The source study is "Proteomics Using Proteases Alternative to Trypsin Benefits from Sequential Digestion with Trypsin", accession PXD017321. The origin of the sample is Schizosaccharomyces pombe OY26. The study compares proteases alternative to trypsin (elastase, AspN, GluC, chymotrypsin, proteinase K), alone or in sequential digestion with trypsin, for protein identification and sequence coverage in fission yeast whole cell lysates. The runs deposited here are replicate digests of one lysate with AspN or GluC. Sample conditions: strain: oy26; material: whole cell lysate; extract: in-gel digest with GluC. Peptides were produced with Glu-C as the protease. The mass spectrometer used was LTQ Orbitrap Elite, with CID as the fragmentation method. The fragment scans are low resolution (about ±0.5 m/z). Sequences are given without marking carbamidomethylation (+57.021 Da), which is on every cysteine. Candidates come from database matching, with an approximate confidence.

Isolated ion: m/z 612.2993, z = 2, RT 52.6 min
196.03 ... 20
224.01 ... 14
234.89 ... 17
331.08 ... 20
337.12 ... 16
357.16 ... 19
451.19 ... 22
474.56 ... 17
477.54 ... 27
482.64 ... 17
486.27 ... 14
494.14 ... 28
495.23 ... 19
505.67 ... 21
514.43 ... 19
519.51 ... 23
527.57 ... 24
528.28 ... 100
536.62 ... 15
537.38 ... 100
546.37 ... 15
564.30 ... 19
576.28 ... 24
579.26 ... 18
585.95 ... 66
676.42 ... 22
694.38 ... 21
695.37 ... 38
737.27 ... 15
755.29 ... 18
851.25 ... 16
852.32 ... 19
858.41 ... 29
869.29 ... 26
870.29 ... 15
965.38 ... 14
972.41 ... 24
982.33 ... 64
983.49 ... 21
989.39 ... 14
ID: QILNKDYNTD - 99%
Chemical formula: C52H82N14O20; Precursor mass error: +0.9 ppm; Explained intensity: 43%; Cleavages seen: 4 of 9; Protein match: Meiotically up-regulated gene 64 protein (mug64, Q10253); Position in protein: 252-261; Peptide ends: one end was not made by the enzyme
Peak annotations:
  224.01 b2-H2O
  234.89 y2
  331.08 y3-H2O
  337.12 b3-H2O
  451.19 b4-H2O
  494.14 y4-H2O
  579.26 b5-H2O
  694.38 b6-H2O
  695.37 b6-NH3
  737.27 y6-H2O
  755.29 y6
  852.32 y7-NH3
  858.41 b7-NH3
  869.29 y7
  870.29 y7 13C
  965.38 y8-NH3
  972.41 b8-NH3
  982.33 y8
  983.49 y8 13C
  989.39 b8